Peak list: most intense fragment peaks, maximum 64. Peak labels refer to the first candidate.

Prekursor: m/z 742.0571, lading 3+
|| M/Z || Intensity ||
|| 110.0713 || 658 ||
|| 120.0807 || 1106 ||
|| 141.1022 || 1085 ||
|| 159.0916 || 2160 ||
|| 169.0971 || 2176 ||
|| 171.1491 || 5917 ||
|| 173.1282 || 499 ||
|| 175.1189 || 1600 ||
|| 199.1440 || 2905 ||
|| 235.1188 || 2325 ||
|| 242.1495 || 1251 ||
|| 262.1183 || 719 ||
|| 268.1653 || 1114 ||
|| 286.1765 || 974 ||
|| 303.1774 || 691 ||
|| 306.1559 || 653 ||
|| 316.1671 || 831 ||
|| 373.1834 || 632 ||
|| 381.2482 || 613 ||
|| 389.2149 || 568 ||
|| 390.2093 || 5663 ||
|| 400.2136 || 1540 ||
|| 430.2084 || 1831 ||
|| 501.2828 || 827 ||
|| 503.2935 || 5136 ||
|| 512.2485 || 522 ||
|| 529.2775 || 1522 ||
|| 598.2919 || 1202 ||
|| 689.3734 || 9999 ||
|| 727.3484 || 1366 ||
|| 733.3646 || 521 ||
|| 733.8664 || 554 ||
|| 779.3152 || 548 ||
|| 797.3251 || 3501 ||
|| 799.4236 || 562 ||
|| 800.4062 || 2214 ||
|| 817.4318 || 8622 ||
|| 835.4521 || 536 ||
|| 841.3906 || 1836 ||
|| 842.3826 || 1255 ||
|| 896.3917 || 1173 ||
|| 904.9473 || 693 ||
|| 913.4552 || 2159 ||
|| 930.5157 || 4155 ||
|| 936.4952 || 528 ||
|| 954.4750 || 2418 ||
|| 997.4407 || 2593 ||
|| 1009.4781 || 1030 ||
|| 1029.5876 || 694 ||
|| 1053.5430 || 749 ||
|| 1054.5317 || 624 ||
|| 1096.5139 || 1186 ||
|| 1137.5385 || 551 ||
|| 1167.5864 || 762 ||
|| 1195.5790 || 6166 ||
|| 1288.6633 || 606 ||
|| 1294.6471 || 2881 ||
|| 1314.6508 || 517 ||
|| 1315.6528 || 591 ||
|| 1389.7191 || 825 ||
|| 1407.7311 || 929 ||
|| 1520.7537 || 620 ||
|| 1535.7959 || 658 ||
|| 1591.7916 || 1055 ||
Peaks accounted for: 175.12 [y1], 303.18 [y2], 390.21 [y3], 503.29 [y4], 689.37 [y5], 817.43 [y6], 930.52 [y7], 1029.59 [y8], 1288.66 [y11], 1389.72 [y12], 1520.75 [y13], 1591.79 [y14], 913.46 [y16++], 199.14 [b2], 286.18 [b3], 835.45 [b8], 936.50 [b9], 1195.58 [b12], 598.29 [b12++], 1294.65 [b13], 1407.73 [b14], 1535.80 [b15], 373.18 [y3-NH3], 799.42 [y6-H2O], 800.41 [y6-NH3], 400.21 [y6-H2O++], 904.95 [y16-NH3++], 1054.53 [y19-NH3++], 268.17 [b3-H2O], 381.25 [b4-H2O], 171.15 [a2], 1167.59 [a12], 235.12 [internal PH], 242.15 [internal LQ], 306.16 [internal PHA], 110.07 [immonium H], 159.09 [immonium W]
Leading candidate: VVSIPHAMTGSDVLQWISQR
ID confidence: 99%
Alternatives: n/a
Modifications: none
Calculated monoisotopic mass: 2223.1470 Da
Precursor error: +1.1 ppm
Share of listed intensity explained: 71%
Bonds covered: 15 of 19
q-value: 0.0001
Protein: Regulator of G-protein signaling 9 (RGS9, O46469)
Protein positions: 43-62
Order not shown by the fragments: P5-H6, G10-D12

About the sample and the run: The sample was taken from Bos taurus. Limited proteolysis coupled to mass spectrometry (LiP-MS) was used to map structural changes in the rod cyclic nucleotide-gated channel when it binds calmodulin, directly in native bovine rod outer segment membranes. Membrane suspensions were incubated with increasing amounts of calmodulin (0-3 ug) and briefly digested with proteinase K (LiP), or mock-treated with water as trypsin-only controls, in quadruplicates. Recorded for this sample: material: rod outer segment membranes. Digest: trypsin. Acquired on Orbitrap Exploris 480 with HCD.